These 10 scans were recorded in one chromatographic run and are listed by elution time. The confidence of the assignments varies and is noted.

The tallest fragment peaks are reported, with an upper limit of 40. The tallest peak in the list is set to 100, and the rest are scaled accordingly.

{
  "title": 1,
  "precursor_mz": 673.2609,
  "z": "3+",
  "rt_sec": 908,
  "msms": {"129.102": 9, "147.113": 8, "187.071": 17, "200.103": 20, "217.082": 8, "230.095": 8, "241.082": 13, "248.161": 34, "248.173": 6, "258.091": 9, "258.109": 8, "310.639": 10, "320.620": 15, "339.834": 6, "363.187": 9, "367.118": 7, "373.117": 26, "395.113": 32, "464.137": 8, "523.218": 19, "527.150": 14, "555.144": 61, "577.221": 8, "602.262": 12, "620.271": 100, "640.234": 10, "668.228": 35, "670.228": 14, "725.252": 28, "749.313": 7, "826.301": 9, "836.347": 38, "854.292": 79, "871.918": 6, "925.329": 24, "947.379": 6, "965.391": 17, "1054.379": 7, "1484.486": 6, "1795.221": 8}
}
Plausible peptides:
- C[Pyro-carbamidomethyl]GGHC[Carbamidomethyl]IGEAQESEPC[Carbamidomethyl]DTK (confidence 0.70)
Peak labels: 620.271 = y5; 854.292 = b8; 555.144 = b5; 836.347 = y7; 668.228 = b6; 248.161 = y2; 395.113 = b4; 725.252 = b7; 373.117 = internal-PC[Carbamidomethyl]D; 925.329 = b9; 200.103 = internal-AQ; 523.218 = y4; 965.391 = y8; 187.071 = internal-GE; 527.150 = a5; 602.262 = y5-H2O; 640.234 = a6; 310.639 = y5^2; 363.187 = y3; 826.301 = a8; 129.102 = y1-H2O; 258.091 = internal-PC[Carbamidomethyl]; 230.095 = internal-PC[Carbamidomethyl]-CO; 217.082 = internal-ES; 258.109 = internal-QE; 147.113 = y1; 749.313 = y6; 367.118 = a4; 947.379 = y8-H2O

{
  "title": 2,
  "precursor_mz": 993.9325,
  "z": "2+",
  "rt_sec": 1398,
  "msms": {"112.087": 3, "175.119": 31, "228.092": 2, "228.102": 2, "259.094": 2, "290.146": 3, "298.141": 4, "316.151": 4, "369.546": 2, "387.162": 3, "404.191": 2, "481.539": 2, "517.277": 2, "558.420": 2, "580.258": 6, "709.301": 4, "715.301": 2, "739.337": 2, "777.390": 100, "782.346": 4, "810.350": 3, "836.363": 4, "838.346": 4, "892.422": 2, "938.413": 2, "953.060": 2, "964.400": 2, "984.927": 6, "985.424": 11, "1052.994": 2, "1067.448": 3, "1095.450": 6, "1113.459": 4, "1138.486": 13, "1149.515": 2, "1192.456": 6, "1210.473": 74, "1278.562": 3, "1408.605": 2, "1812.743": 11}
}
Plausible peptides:
- VSEIEEEQEDPYLNDR with a sodium ion in place of a proton (+21.982 Da) (unlocalised) (confidence 0.90)
Peak labels: 777.390 = y6; 1210.473 = b10; 175.119 = y1; 985.424 = precursor-NH3^2; 1812.743 = b15; 1192.456 = b10-H2O; 580.258 = b5; 984.927 = precursor-H2O^2; 1095.450 = b9; 836.363 = y13^2; 838.346 = b7; 316.151 = b3; 709.301 = b6; 298.141 = b3-H2O; 810.350 = a7; 1278.562 = y10; 387.162 = y3-NH3; 112.087 = R-NH3 immonium; 1067.448 = a9; 290.146 = y2; 1149.515 = y9; 404.191 = y3; 517.277 = y4; 892.422 = y7; 259.094 = internal-EE

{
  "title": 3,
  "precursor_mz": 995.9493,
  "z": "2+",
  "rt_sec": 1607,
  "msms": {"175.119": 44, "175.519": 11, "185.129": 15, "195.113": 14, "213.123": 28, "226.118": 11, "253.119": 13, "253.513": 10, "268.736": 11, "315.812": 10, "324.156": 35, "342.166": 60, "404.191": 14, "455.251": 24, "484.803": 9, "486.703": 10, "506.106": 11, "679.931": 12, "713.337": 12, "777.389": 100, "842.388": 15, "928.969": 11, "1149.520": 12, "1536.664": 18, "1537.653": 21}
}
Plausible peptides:
- [Delta:H(2)C(2)]-VSEIEEEQEDPYLNDR (confidence 0.90)
Order not shown by the fragments: V1-S2, Q8-D10, P11-L13, N14-D15
Peak labels: 777.389 = y6; 342.166 = b3; 175.119 = y1; 324.156 = b3-H2O; 213.123 = b2; 455.251 = b4; 1536.664 = y12; 185.129 = a2; 842.388 = b7; 195.113 = b2-H2O; 404.191 = y3; 713.337 = b6; 1149.520 = y9

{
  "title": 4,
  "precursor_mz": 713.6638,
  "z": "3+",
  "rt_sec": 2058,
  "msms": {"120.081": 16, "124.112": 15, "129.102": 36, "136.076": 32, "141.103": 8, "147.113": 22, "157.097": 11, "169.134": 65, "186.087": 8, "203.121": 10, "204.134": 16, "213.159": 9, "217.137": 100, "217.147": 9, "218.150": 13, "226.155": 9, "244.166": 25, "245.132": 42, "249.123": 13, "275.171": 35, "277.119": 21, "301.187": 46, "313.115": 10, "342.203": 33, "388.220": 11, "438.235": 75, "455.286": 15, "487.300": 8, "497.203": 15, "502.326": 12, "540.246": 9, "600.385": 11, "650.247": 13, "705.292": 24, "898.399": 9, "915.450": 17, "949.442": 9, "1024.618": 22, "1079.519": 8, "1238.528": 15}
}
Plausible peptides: unknown

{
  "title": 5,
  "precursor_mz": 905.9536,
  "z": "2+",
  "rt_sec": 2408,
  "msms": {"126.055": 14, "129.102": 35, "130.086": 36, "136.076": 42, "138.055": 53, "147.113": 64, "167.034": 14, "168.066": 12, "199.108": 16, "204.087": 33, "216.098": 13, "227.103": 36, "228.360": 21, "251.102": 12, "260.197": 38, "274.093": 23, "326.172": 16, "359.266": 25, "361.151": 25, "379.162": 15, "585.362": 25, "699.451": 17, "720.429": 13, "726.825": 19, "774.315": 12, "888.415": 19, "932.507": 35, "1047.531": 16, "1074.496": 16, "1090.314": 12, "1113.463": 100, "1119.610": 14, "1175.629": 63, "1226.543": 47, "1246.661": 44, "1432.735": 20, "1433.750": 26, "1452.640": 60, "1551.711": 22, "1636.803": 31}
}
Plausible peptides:
- YSQWAGSVPDLPEVIK with a sodium ion in place of a proton (+21.982 Da) (unlocalised) (confidence 0.90)
Peak labels: 1113.463 = b10; 147.113 = y1; 1175.629 = y11; 1452.640 = b13; 1226.543 = b11; 1246.661 = y12; 136.076 = Y immonium; 260.197 = y2; 130.086 = y1-NH3; 227.103 = internal-PE; 129.102 = y1-H2O; 932.507 = y8; 1433.750 = y13 13C; 359.266 = y3; 585.362 = y5; 361.151 = b3-H2O; 1551.711 = b14; 1432.735 = y13; 326.172 = internal-PEV; 199.108 = internal-PE-CO; 379.162 = b3; 216.098 = internal-SQ; 251.102 = b2

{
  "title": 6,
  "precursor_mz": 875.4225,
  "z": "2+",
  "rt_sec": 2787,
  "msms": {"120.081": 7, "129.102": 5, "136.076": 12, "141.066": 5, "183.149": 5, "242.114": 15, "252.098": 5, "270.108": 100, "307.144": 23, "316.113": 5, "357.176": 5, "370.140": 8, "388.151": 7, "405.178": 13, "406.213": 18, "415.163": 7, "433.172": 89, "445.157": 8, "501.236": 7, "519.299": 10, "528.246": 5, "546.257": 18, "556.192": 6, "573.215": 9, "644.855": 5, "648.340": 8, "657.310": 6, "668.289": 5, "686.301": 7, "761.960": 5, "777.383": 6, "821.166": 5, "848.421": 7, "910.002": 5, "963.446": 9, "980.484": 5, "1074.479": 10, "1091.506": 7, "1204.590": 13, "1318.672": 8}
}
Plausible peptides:
- [Delta:H(2)C(2)]-ENYLIQDAEEIVC[Carbamidomethyl]K (confidence 0.90)
Order not shown by the fragments: E1-N2, C13-K14
Peak labels: 270.108 = b2; 433.172 = b3; 307.144 = y2; 546.257 = b4; 406.213 = y3; 242.114 = a2; 405.178 = a3; 1204.590 = y10; 136.076 = Y immonium; 519.299 = y4; 1074.479 = y9-NH3; 963.446 = y8; 445.157 = internal-DAEE; 648.340 = y5; 848.421 = y7; 415.163 = b3-H2O; 1091.506 = y9; 777.383 = y6; 129.102 = y1-H2O; 252.098 = b2-H2O; 528.246 = b4-H2O; 357.176 = internal-IQD; 316.113 = internal-DAE

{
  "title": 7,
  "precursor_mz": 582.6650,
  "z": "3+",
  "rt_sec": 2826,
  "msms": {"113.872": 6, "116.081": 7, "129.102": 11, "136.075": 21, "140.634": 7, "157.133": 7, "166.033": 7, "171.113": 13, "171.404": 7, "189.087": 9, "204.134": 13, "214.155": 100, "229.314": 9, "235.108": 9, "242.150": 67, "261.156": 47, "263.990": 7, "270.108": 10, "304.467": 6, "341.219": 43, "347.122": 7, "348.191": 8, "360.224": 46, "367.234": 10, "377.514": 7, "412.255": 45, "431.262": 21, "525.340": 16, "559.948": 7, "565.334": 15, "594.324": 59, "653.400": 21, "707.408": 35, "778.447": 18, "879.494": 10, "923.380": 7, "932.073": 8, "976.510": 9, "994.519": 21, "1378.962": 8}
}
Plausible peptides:
- [Carbamidomethyl]-ALVALGAVDTALYAVGGK (confidence 0.75)
Peak labels: 214.155 = a2; 242.150 = b2; 594.324 = y6; 261.156 = y3; 360.224 = y4; 412.255 = b4; 341.219 = b3; 707.408 = y7; 653.400 = b7; 994.519 = y10; 431.262 = y5; 136.075 = Y immonium; 778.447 = y8; 525.340 = b5; 171.113 = internal-VA; 204.134 = y2; 129.102 = y1-H2O; 879.494 = y9; 235.108 = internal-YA; 976.510 = y10-H2O; 348.191 = internal-ALY

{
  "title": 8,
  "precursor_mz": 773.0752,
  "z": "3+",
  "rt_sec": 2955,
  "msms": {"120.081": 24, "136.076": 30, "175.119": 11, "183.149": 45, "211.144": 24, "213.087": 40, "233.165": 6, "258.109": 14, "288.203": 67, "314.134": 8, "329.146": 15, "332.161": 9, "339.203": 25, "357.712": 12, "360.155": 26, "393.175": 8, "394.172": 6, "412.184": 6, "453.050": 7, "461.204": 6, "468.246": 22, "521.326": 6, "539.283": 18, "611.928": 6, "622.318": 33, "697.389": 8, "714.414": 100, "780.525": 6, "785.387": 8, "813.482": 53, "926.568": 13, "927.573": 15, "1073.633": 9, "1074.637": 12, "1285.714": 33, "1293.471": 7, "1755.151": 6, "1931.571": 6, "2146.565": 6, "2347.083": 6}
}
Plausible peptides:
- [Delta:H(2)C(2)]-ALQEATYQTPDFIVPLTDLR (confidence 0.85)
Order not shown by the fragments: A1-L2, T6-T9, P10-D11, P15-D18
Peak labels: 714.414 = y6; 288.203 = y2; 813.482 = y7; 183.149 = a2; 213.087 = internal-PD; 622.318 = b6-H2O; 1285.714 = y11; 136.076 = Y immonium; 360.155 = internal-PDF; 339.203 = b3; 120.081 = F immonium; 211.144 = b2; 468.246 = b4; 539.283 = b5; 329.146 = internal-QEA; 258.109 = internal-QE; 926.568 = y8; 1074.637 = y9 13C; 357.712 = y6^2; 175.119 = y1; 1073.633 = y9; 697.389 = y6-NH3; 785.387 = b7-H2O; 314.134 = internal-TPD; 393.175 = internal-TYQ; 461.204 = internal-TPDF

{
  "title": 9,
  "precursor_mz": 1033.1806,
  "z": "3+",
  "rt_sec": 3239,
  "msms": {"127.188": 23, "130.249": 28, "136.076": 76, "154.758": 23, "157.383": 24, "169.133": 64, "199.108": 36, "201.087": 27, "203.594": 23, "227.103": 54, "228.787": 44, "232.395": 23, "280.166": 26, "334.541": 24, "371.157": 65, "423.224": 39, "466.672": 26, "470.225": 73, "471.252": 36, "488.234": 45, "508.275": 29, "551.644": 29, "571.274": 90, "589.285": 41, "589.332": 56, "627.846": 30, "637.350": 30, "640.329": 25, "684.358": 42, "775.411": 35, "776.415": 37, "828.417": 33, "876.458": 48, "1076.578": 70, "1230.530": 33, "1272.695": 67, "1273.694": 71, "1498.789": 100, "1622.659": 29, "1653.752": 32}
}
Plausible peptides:
- [Delta:H(2)C(2)]-SSSTVTLGC[Carbamidomethyl]LVSSYMPEPVTVTWNSGALK (confidence 0.40)
Peak labels: 1498.789 = y14; 571.274 = b6-H2O; 136.076 = Y immonium; 470.225 = b5-H2O; 1273.694 = y12 13C; 1076.578 = y10; 1272.695 = y12; 371.157 = b4-H2O; 589.332 = y6; 227.103 = internal-PE; 876.458 = y8; 488.234 = b5; 684.358 = b7-H2O; 589.285 = b6; 423.224 = internal-PEPV; 199.108 = internal-PE-CO; 775.411 = y7; 627.846 = y12-H2O^2; 201.087 = b2

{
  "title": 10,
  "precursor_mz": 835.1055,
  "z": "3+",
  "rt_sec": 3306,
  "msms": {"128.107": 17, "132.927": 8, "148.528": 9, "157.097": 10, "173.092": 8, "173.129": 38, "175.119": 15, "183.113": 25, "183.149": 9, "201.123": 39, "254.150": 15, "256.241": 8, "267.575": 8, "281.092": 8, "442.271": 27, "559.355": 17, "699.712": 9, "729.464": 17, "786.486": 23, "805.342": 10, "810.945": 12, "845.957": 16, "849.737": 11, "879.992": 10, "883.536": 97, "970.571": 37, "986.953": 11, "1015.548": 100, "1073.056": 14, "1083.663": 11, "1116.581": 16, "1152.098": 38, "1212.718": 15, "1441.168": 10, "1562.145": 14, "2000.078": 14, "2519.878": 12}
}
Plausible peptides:
- VTASDPLEALGSEGALSPGGLASLLR with a sodium ion in place of a proton (+21.982 Da); the site is not settled (confidence 0.40)
Peak labels: 1015.548 = y21^2; 883.536 = y9; 201.123 = b2; 1152.098 = y24^2; 173.129 = a2; 970.571 = y10; 442.271 = y9^2; 183.113 = b2-H2O; 786.486 = y8; 559.355 = y5; 729.464 = y7; 1116.581 = y23^2; 845.957 = y18^2; 254.150 = b3-H2O; 175.119 = y1; 1073.056 = y22^2; 1083.663 = y11; 173.092 = internal-TA

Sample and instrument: Digestion enzyme: trypsin. Acquisition instrument: Q Exactive.